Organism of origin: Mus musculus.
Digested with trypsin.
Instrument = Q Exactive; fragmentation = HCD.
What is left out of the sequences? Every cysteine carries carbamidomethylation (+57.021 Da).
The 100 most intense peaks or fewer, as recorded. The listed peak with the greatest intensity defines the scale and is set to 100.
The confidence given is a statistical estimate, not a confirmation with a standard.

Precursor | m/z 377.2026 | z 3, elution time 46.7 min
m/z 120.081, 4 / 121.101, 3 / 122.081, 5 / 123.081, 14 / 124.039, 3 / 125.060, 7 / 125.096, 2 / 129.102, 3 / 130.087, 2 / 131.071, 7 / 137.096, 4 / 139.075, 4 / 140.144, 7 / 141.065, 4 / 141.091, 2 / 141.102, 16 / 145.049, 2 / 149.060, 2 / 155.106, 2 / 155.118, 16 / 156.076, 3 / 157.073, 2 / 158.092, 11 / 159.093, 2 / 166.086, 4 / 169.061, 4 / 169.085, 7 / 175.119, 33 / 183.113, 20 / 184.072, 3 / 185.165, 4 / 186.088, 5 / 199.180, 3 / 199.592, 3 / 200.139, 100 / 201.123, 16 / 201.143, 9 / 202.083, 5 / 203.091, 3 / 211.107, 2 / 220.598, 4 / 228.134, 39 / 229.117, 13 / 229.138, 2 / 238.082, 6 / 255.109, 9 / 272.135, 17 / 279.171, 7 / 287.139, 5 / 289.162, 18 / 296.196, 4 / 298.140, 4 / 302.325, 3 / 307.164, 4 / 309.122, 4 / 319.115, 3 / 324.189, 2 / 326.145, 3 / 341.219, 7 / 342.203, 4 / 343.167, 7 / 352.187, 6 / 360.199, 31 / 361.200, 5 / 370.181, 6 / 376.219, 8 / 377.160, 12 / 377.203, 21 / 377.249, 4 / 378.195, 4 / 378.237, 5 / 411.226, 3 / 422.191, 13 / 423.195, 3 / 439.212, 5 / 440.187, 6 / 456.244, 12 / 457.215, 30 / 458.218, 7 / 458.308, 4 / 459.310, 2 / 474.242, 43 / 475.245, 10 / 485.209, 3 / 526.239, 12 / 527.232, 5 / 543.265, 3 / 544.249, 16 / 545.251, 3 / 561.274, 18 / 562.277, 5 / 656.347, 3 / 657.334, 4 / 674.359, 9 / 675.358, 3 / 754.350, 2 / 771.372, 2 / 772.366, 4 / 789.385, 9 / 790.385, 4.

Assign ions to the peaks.
175.119 y1, 289.162 y2, 360.199 y3, 474.242 y4, 561.274 y5, 674.359 y6, 789.385 y7, 228.134 b2, 341.219 b3, 456.244 b4, 158.092 y1-NH3, 272.135 y2-NH3, 457.215 y4-NH3, 543.265 y5-H2O, 544.249 y5-NH3, 656.347 y6-H2O, 657.334 y6-NH3, 771.372 y7-H2O, 772.366 y7-NH3, 211.107 b2-NH3, 324.189 b3-NH3, 200.139 a2, 377.203 precursor+++, 183.113 int. LS-H2O, 184.072 int. SN-H2O, 186.088 int. NA, 201.123 int. LS, 202.083 int. SN, 229.117 int. ID, 342.203 int. IID, 201.143 a2 iso1, 229.138 b2 iso1, 361.200 y3 iso1, 458.218 y4-NH3 iso1, 475.245 y4 iso1, 545.251 y5-NH3 iso1, 562.277 y5 iso1, 675.358 y6 iso1, 790.385 y7 iso1

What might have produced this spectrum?
NIIDLSNANR (99%)

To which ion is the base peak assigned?
m/z 200.139 is labelled a2, which refers to the first 2 residues (NI), charge 1+, minus CO.

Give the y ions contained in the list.
y1, y2, y3, y4, y5, y6 and y7.

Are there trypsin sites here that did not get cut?
None were missed.

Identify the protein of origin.
Major urinary protein 11 (Mup11, P04938), residues 166 to 175 (not unique: other genes encoding it, 13).